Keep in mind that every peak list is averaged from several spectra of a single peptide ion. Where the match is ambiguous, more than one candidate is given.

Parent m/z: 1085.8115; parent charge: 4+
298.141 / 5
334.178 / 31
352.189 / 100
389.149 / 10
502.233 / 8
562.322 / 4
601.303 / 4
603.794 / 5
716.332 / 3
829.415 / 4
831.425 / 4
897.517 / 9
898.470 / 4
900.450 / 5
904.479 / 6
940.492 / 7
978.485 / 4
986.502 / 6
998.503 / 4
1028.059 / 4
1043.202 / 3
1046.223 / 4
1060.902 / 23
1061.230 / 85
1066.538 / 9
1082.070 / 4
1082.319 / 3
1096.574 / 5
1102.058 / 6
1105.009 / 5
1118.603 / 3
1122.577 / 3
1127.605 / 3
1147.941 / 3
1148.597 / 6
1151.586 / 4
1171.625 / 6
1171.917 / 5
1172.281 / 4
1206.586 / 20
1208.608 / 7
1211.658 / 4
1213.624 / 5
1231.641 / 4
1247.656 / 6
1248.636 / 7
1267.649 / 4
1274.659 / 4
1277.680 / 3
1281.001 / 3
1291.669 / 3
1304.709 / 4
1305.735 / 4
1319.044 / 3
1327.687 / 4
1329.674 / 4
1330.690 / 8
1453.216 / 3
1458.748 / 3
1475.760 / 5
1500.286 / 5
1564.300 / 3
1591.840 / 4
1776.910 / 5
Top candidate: DC[Carbamidomethyl]ILVDLASVKNGPLQAMLVAHDGPVLGLHPMFGPDSGSLAK 90%
Modifications: carbamidomethylation on C2
Elemental formula: C192H311N51O57S3
Monoisotopic mass: 4339.2167 Da
Intensity explained: 20%
Peak identities: y12+ 1206.586, b3+ 389.149, y21++ 1066.538, b4+ 502.233, y19++ 940.492, y22++ 1102.058, b17-H2O+ 1776.910, b21-NH3++ 1096.574, b8+ 900.450, y12++ 603.794, y6+ 562.322, y10+ 978.485, y23++ 1151.586, b5+ 601.303, b7+ 829.415, y9+ 831.425, y33+++ 1118.603, b6+ 716.332

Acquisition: Derived from Escherichia coli. Fragmented using HCD.